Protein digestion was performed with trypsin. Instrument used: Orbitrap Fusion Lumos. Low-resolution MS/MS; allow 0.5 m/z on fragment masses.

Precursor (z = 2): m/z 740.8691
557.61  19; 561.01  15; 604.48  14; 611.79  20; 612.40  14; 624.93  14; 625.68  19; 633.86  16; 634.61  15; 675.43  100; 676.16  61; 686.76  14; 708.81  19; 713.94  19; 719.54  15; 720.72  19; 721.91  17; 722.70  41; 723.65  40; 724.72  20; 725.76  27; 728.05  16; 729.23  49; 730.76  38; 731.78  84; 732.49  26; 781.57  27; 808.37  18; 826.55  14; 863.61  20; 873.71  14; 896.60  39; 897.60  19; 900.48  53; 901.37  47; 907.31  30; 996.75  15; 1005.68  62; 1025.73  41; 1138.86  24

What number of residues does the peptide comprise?
13 amino acid residues.

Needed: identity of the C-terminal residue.
The residue is arginine (R).

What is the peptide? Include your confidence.
LTQLEDGDTLYGR (prob. 99%)

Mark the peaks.
731.78 is precursor-H2O++; 1025.73 is y9; 896.60 is y8; 781.57 is y7; 1138.86 is y10; 557.61 is a5; 897.60 is y8 iso1

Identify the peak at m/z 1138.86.
m/z 1138.86 = y10; the last 10 residues (LEDGDTLYGR), charge 1+.

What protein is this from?
Peptidase M20 dimerisation domain-containing protein (SELMODRAFT_114521, D8SDD4), residues 108 to 120 (other genes whose proteins hold it: 1).

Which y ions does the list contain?
y7, y8, y9 and y10.

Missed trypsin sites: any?
Missed cleavages: none.